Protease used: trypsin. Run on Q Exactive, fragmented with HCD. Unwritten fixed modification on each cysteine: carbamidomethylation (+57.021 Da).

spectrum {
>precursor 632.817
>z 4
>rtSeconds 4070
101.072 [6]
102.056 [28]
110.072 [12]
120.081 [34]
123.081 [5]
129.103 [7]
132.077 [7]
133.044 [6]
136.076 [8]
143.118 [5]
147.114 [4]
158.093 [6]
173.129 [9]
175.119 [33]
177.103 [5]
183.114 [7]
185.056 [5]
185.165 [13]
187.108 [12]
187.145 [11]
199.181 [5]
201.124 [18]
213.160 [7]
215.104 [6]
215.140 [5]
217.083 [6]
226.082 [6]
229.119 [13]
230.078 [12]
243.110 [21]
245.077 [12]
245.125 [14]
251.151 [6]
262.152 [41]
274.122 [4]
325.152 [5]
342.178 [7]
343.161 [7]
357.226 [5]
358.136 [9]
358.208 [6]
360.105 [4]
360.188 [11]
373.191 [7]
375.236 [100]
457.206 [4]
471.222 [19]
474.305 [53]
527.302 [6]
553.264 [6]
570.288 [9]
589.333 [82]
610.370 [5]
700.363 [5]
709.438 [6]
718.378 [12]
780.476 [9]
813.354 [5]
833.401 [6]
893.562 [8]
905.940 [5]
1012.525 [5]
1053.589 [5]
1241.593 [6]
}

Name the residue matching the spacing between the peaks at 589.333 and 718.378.
Delta = 129.045; match: glutamate (E) (residue mass 129.043).

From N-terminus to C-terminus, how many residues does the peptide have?
21 residues.

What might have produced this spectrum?
LDNQVSK(gg)VHLEGFNDEDVISR
Posterior probability: 99%

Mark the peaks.
101.072 = Imm-Q; 102.056 = Imm-E; 110.072 = Imm-H; 120.081 = Imm-F; 158.093 = y1-NH3; 175.119 = y1; 187.108 = VS internal; 201.124 = a2; 215.104 = DV internal; 217.083 = DE-CO internal; 229.119 = b2; 230.078 = DN internal; 243.110 = NQ internal; 245.077 = DE internal; 245.125 = y2-NH3; 251.151 = HL internal; 262.152 = y2; 325.152 = b3-H2O; 342.178 = NQV internal; 343.161 = b3; 357.226 = y3-H2O; 358.136 = DNQ internal; 358.208 = y3-NH3; 360.105 = DED internal; 375.236 = y3; 457.206 = DNQV internal; 471.222 = b4; 474.305 = y4; 553.264 = b5-NH3; 570.288 = b5; 589.333 = y5; 700.363 = y6-H2O; 718.378 = y6; 833.401 = y7; 905.940 = b15 2+
Apparently also in the isolation window: VLCLAVAVGHVK [z=2] - 147.114 = y1; 213.160 = b2; 373.191 = b3; 610.370 = y6; 709.438 = y7; 780.476 = y8; 893.562 = y9; 1053.589 = y10